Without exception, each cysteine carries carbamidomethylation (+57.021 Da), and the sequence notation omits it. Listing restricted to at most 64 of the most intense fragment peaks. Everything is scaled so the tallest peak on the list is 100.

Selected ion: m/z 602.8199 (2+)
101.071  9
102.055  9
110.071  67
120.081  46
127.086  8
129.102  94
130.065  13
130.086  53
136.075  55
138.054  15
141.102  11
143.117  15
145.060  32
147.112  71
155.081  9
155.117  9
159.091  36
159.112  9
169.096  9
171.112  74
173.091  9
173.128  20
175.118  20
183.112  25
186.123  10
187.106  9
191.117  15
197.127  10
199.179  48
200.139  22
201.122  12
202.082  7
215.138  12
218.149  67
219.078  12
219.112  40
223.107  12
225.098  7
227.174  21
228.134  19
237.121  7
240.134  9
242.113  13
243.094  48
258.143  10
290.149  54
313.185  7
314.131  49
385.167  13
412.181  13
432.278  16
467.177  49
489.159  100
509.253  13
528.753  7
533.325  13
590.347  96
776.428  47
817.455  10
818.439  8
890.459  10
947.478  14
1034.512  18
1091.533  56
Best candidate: IGSGNWGTTIAK - 99%
Formula: C53H85N15O17; Calculated monoisotopic mass: 1203.6248 Da; Precursor error: +0.4 ppm; Intensity explained: 45%; Bond coverage: 10 of 11; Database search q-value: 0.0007; Protein: Glycerol-3-phosphate dehydrogenase [NAD(+)] (DASC09_022750, A0AAV5QKB5); Residues: 37-48; Precursor neutral mass: 1203.625 Da; Termini: one end was not made by the enzyme
Peak identities: {"y1-H2O": 129.102, "y1-NH3": 130.086, "a2": 143.117, "y1": 147.112, "Imm-W": 159.091, "b2": 171.112, "y2-H2O": 200.139, "y2-NH3": 201.122, "GSG internal": 202.082, "y2": 218.149, "b3-H2O": 240.134, "b3": 258.143, "b5-NH3": 412.181, "y4": 432.278, "y10-NH3(2+)": 509.253, "y5": 533.325, "y6": 590.347, "y7": 776.428, "y8": 890.459, "y9": 947.478, "y10": 1034.512, "y11": 1091.533}

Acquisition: Sample species: Saccharomycopsis capsularis. Conditions of this sample: strain: CBS 5064; material: cells; treatment: sporulation conditions; medium: YM agar; time: 24 days at 25 °C. Protease for the digest: trypsin. What were the spectra measured on? Q Exactive. Peaks come from MaxQuant's processed lists, in which most multiply charged fragments are given as 1+.